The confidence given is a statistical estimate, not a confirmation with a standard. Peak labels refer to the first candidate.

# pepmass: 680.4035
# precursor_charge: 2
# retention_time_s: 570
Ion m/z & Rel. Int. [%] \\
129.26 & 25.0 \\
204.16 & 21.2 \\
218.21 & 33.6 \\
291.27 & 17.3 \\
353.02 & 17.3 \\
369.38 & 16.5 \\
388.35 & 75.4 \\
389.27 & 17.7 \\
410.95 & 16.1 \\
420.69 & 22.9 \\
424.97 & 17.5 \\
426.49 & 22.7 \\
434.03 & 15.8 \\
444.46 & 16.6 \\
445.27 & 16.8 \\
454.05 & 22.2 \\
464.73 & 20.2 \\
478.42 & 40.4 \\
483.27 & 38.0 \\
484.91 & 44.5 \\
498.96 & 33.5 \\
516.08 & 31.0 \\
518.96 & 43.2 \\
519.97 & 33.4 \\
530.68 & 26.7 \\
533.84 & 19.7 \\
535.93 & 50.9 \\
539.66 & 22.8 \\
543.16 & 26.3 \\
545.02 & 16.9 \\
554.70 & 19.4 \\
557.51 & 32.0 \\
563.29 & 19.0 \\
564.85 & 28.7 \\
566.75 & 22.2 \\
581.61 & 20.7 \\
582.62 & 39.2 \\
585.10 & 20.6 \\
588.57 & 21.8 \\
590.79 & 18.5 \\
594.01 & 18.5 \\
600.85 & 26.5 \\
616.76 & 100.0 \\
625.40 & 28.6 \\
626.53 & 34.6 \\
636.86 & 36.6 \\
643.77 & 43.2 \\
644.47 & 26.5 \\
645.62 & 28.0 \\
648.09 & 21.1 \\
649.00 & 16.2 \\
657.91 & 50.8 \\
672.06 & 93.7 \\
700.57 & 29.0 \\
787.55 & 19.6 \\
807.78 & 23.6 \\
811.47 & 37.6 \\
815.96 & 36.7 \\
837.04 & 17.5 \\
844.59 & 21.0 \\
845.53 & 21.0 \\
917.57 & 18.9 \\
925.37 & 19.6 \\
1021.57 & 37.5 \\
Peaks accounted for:
ion	m/z
y_2+ +GK	204.16
y_3+ +S	291.27
y_4+ +P	388.35
y_5+ +K	516.08
y_6+ +K	644.47
y_9+ +DVY	1021.57
y_11++ +PL	616.76
b_7+	844.59
y_8++ or b_4+	454.05
y_4+ 13C	389.27
Top candidate: KPLDVYKKPSGK (almost certain, 99%)
Mods: none; Chemical formula: C63H106N16O17; Calculated mass: 1358.7922 Da; Matched intensity: 20%; Backbone bonds with an ion: 7 of 11; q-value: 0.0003; Order not fixed by the main ion series: P2-L3, D4-Y6, G11-K12

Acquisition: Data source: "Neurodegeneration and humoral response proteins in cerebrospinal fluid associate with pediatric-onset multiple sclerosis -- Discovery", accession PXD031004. Biological source: Homo sapiens. Experimental condition: material: cerebrospinal fluid; time: first demyelinating attack. The sample was digested using trypsin. Tandem mass spectra were obtained on Orbitrap Fusion. Fragments were measured at unit resolution, so match them within 0.5 m/z.